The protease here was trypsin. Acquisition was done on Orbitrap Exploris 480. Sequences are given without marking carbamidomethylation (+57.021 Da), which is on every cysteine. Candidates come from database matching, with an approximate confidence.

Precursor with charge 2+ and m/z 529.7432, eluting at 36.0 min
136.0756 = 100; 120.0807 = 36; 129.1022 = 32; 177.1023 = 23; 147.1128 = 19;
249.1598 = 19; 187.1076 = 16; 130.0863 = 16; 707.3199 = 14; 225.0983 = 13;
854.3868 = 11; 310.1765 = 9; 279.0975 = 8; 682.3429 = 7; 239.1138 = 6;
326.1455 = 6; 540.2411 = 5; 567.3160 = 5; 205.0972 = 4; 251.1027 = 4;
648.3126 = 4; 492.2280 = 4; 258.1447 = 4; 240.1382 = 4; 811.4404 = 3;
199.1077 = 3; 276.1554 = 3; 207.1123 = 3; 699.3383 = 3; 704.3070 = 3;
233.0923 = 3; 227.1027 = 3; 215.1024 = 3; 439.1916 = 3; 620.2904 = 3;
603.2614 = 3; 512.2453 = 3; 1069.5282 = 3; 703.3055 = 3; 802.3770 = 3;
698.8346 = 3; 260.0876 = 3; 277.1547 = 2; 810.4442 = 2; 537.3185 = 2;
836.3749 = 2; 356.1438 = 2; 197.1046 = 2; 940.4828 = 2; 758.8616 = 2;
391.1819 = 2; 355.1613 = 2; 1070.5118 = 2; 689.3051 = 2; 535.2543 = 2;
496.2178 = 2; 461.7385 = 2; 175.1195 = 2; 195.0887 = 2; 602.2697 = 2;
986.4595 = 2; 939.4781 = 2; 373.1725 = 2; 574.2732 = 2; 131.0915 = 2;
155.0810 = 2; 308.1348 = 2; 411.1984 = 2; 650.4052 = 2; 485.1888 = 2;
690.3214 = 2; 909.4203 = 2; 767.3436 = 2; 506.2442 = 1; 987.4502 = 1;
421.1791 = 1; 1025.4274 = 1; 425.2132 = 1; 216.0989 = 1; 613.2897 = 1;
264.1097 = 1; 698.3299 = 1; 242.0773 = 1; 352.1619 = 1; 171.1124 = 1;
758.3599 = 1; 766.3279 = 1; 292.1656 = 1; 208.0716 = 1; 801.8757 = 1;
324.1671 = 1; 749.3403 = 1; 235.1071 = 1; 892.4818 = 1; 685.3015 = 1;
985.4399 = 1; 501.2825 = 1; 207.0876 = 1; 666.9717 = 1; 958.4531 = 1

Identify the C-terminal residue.
K (lysine).

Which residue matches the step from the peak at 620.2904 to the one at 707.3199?
The spacing of 87.0295 matches serine (S), whose residue mass is 87.0320.

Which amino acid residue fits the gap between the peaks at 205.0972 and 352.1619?
A residue mass of 147.0684, that of phenylalanine (F), matches the observed gap of 147.0647.

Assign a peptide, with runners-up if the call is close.
GFFSQTDEK - 0.99

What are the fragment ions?
  120.08 immonium F
  129.10 y1-18
  177.10 a2
  147.11 y1
  130.09 y1-17
  707.32 y6
  854.39 y7
  205.10 b2
  492.23 y4
  258.14 y2-18
  276.16 y2
  439.19 b4
  620.29 y5
  603.26 y5-17
  836.37 y7-18
  391.18 y3
  689.31 y6-18
  373.17 y3-18
  131.09 y1-17 isotope
  352.16 b3
  324.17 a3

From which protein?
VWFA domain-containing protein (A0A8P4KMT6), residues 685 to 693 (not unique: other genes encoding it, 3).